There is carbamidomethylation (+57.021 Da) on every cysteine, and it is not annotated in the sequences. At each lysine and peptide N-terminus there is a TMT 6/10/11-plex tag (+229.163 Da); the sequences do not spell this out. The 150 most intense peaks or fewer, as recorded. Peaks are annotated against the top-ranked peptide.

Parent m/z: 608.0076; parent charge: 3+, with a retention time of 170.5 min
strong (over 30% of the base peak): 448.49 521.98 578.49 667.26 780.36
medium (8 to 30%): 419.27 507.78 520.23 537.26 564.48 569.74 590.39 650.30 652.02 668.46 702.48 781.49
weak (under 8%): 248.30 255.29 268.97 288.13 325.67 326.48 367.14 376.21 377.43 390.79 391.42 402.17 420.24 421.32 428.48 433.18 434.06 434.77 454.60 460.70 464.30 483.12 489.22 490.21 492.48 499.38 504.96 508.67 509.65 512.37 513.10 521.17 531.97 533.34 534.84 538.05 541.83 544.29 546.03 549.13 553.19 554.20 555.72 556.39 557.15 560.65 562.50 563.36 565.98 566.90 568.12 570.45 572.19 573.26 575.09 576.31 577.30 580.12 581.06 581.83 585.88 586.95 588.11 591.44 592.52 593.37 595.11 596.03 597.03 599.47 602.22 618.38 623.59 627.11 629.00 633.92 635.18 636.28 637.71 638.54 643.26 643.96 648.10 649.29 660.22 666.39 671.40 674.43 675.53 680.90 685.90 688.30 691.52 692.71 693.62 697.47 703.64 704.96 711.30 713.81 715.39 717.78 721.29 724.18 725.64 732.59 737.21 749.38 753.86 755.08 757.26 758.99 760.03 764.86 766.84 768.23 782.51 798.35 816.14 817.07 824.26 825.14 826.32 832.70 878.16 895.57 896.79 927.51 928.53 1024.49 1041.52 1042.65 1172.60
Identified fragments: y2 +LR = 288.13, y3 +M = 419.27, y4 +T = 520.23, y5 +F = 667.26, y6 +L = 780.36, y7 +F = 927.51, y8 +N = 1041.52, b3 +HAV = 537.26, b6 +LMN = 895.57, b6²⁺ = 448.49, b7 +F = 1042.65, b7²⁺ = 521.98, b8²⁺ +L = 578.49, b9²⁺ +F = 652.02, b10²⁺ +T = 702.48, y5-H2O = 649.29, b8-NH3²⁺ or b8-H2O²⁺ = 569.74, b4 or y5-NH3 = 650.30, y3+i = 420.24
Ranking:
* HAVLMNFLFTMLR - 0.99
Modified residues: only the fixed ones
Chemical formula: C82[13C]4H137N20[15N]O18S2
Error: +0.7 ppm
Matched intensity: 51%
Bond coverage: 8 of 12
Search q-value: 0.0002
From protein: Coatomer subunit gamma-1 (COPG1, Q9Y678)
Observed mass: 1821.001 Da
Stretches of unproven order: H1-V3, L4-M5, L12-R13

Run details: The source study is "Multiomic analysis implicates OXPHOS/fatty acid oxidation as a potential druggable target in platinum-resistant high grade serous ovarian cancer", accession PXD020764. Species of origin: Homo sapiens. Conditions of this sample: material: cells; health: high grade serous ovarian cancer; extract: acetyl-lysine peptide enrichment (acetylome); multiplexed conditions: cell line pairs (platinum-sensitive and resistant), carboplatin 8 h, 24 h or vehicle, plus bridge channel. The protein sample was treated with trypsin for digestion. Recorded with CID fragmentation (instrument: Orbitrap Fusion). Fragment m/z values are accurate only to about 0.5.